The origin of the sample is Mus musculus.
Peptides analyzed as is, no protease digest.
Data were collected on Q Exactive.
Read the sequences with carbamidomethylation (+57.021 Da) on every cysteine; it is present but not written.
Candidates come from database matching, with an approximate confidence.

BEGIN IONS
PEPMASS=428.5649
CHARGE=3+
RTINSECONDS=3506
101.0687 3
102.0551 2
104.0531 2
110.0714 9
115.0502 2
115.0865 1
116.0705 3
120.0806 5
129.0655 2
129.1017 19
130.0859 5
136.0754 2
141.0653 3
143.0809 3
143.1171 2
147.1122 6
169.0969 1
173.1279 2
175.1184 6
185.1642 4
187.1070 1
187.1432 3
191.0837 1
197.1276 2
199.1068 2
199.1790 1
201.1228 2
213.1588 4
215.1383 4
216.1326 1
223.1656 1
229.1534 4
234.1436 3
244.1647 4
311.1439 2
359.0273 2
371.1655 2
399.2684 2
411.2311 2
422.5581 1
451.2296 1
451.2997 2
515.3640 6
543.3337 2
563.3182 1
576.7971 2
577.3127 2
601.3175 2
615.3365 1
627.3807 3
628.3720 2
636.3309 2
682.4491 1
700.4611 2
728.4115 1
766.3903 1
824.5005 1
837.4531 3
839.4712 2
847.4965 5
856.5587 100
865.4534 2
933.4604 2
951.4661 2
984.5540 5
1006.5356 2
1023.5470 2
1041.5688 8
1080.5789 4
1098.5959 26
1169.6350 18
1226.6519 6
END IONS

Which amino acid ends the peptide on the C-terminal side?
It is lysine (K).

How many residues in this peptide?
14 residues in total.

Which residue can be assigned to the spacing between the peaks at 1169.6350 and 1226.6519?
The step is 57.0169; glycine (G) has residue mass 57.0215 and matches it.

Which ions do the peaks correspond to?
147.11 -> y1 +K, 234.14 -> y2 +S, 847.50 -> y8, 984.55 -> y9 +H, 1041.57 -> y10 +G, 1098.60 -> y11 +G, 1169.64 -> y12 +A, 1226.65 -> y13 +G, 115.05 -> b2 +GG, 951.47 -> b11, 129.10 -> y1-H2O, 130.09 -> y1-NH3, 216.13 -> y2-H2O, 1080.58 -> y11-H2O, 933.46 -> b11-H2O, 422.56 -> precursor-H2O+++, 110.07 -> imm(H)

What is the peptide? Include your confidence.
GGAGGHGTRISVSK [99%]

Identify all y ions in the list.
y1, y2, y8, y9, y10, y11, y12 and y13.